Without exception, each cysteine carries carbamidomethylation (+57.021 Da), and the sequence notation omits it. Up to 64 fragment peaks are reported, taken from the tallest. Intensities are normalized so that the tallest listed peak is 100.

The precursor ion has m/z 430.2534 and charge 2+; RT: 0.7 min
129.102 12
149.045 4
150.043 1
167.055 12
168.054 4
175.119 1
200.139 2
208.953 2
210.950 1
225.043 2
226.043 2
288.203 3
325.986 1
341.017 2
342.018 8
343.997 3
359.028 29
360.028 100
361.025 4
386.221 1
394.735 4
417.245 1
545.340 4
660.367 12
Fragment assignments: 175.119 y1, 288.203 y2, 417.245 y3, 545.340 y4, 660.367 y5, 394.735 y6(2+), 200.139 b2, 386.221 y6-17(2+)
Likeliest peptide: AKDKELR
Conf.: 0.90
Mods: none | Chemical formula: C36H66N12O12 | Monoisotopic mass: 858.4923 Da | Intensity explained: 13% | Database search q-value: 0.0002 | From protein: 40s ribosomal protein s20 (A0A0F7SJL9) | Residues: 42-48

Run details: Source species: Phaffia rhodozyma. The sample: strain: CBS 6938; genotype: wild type; material: cells; time: 12 h culture; extract: K-ε-GG ubiquitin remnant peptide enrichment. Proteins were proteolysed with trypsin. Acquired on Q Exactive HF-X with HCD.